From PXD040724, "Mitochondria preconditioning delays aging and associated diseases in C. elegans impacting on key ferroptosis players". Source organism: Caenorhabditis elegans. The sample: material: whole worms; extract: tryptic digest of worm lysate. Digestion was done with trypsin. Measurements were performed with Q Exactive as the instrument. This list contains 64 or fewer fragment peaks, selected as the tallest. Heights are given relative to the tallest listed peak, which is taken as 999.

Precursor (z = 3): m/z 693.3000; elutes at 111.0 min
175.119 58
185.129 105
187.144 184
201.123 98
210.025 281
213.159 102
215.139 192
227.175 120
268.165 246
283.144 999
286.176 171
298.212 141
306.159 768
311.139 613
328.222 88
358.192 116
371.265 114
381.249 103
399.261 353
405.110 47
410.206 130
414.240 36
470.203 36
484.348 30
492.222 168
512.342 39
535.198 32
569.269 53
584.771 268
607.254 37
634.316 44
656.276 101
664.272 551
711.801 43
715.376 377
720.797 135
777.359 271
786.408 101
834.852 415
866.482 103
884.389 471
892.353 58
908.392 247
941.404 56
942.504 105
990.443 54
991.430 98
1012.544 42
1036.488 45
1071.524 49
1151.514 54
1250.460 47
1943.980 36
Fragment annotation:
y1 +R 175.119
y2 +M 306.159
y4 +AD 492.222
y5 +D 607.254
y6 +G 664.272
y7 +I 777.359
y8 +M 908.392
y9 +K 1036.488
y10 +D 1151.514
y11++ +C[Carbamidomethyl] 656.276
y12++ +E 720.797
y14++ +LD 834.852
y15++ +V 884.389
b2 +YF 311.139
b3 +V 410.206
a2 283.144
VL internal 213.159
C[Carbamidomethyl]DKM internal 535.198
Peptide call: YFVLDEC[Carbamidomethyl]DKMIGDADMR (90%)
Modified residues: carbamidomethylation on C7
Molecular formula: C88H136N22O30S3
Precursor error: -8.3 ppm
Intensity explained: 56%
Bonds covered: 13 of 16
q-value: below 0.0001
Measured neutral mass: 2076.878 Da
Stretches of unproven order: Y1-F2, L4-D5, A14-D15